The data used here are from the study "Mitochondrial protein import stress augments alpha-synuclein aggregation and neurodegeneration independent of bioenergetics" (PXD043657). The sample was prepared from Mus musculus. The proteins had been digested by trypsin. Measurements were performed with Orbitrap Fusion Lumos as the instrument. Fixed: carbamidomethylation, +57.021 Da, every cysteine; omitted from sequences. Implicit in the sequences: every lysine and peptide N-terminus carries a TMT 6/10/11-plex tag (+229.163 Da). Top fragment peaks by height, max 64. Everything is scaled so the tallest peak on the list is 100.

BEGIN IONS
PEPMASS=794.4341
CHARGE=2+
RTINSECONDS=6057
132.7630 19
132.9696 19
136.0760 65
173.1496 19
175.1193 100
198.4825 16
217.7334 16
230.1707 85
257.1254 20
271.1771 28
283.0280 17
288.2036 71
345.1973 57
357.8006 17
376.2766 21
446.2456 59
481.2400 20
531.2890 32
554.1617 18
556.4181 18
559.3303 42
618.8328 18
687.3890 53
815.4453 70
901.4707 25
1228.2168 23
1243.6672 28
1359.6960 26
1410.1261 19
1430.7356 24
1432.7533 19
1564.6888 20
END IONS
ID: DTIQQLENELR
Certainty: very strong, 99%
Modified residues: only the fixed ones | Chemical formula: C64[13C]4H115N18[15N]O24 | Precursor mass error: +4.4 ppm | Cleavages seen: 8 of 10 | Protein's organism: Mus musculus | Measured neutral mass: 1586.854 Da
Peak labels:
175.1193 y1
230.1707 intact tag
257.1254 int QQ
271.1771 y2-NH3
288.2036 y2
345.1973 b1
446.2456 b2
531.2890 y4
559.3303 b3
687.3890 b4
815.4453 b5
901.4707 y7
1243.6672 y10